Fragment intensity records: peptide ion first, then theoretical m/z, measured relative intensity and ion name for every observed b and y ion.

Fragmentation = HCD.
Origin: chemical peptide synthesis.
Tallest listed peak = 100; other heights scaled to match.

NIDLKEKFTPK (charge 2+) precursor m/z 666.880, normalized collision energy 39
147.113 35 y1
228.134 44 b2
244.166 100 y2
343.161 49 b3
345.213 18 y3
439.261 12 y7++
456.245 7 b4
492.282 7 y4
495.803 14 y8++
553.316 13 y9++
620.377 17 y5
713.383 12 b6
749.419 28 y6
877.514 22 y7
990.598 12 y8
1089.594 10 b9
1105.625 26 y9

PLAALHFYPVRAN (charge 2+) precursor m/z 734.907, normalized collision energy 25
133.061 10 y1
211.144 17 b2
282.181 35 b3
353.218 67 b4
360.199 7 y3
457.250 6 b8++
466.302 49 b5
502.259 23 y8++
556.320 55 y5
558.801 13 y9++
594.320 20 y10++
603.361 66 b6
629.838 47 y11++
633.361 21 b11++
668.880 19 b12++
686.380 9 y12++
719.383 67 y6
750.430 46 b7
866.452 83 y7
913.493 45 b8
1003.511 100 y8
1109.614 8 b10
1116.595 24 y9
1187.632 14 y10

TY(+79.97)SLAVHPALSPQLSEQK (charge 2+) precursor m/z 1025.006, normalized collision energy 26
275.171 6 y2
491.246 18 y4
545.201 5 b4
604.330 5 y5
616.238 14 b5
667.857 6 y12++
715.306 16 b6
752.910 5 y14++
829.441 24 y7
852.365 65 b7
852.968 6 y16++
916.473 13 y8
1029.557 7 y9
1100.595 7 y10
1133.539 18 b10
1197.647 100 y11
1334.706 38 y12
1433.775 7 y13
1558.766 6 b14
1774.841 6 b16

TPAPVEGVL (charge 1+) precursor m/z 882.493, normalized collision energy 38
132.102 9 y1
199.108 100 b2
231.170 10 y2
270.145 99 b3
288.192 2 y3
367.198 62 b4
417.234 9 y4
466.266 23 b5
595.309 11 b6
613.356 31 y6
652.330 9 b7
684.393 2 y7
751.398 3 b8
781.445 2 y8